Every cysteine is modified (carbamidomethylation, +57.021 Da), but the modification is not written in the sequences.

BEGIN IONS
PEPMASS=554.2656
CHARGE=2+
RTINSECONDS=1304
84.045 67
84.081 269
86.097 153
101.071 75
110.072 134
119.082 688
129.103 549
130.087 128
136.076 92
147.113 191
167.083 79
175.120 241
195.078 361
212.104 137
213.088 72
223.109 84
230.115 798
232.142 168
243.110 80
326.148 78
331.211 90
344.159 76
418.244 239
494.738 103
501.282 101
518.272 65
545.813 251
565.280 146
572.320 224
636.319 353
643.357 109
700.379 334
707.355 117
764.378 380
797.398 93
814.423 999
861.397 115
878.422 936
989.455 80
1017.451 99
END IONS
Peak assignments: imm(Q-NH3) 84.045, imm(Q) 101.071, y1 175.120, b2-H2O 212.104, b2-NH3 213.088, b2 230.115, y2 232.142, QN internal 243.110, b3-H2O 326.148, y3 331.211, b3 344.159, y4 418.244, y10-H2O^2 494.738, y5-CH4SO 501.282, y5 565.280, y6-CH4SO 572.320, y6 636.319, y7-CH4SO 643.357, y8-CH4SO 700.379, y7 707.355, y8 764.378, y9-CH4SO 814.423, y9-NH3 861.397, y9 878.422, y10-NH3 989.455
Peptide call: TQNGAAM(ox)SVGR [almost certain, 99%]
Formula: C42H74N16O17S
Calculated monoisotopic mass: 1106.5139 Da
Matched intensity: 65%
Bond coverage: 9 of 10
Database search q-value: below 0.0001
Observed mass: 1106.517 Da
Stretches of unproven order: T1-Q2

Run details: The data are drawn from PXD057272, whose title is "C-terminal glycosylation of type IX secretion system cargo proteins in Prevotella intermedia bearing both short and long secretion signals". The biological material was derived from Prevotella intermedia ATCC 25611 = DSM 20706. The digestion used trypsin. Tandem mass spectra were obtained on Orbitrap Fusion Lumos.